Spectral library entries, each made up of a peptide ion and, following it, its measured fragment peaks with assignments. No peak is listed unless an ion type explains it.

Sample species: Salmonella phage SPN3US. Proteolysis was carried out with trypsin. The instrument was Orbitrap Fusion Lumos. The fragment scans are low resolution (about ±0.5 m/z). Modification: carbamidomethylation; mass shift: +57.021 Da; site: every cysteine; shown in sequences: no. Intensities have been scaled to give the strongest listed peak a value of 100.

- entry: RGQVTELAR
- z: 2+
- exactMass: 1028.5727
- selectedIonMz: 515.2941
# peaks
[129.19, 23.5] = a1; [175.19, 100.0] = y1; [327.32, 14.5] = b6-H2O 2+; [341.27, 16.5] = y3-H2O;
[342.22, 18.7] = b3 or y3-NH3; [359.28, 33.9] = y3; [671.28, 67.2] = b6; [784.38, 28.3] = b7;
[827.44, 20.5] = a8; [855.43, 30.4] = b8; [873.44, 37.4] = y8
Assignment confidence: high, 99%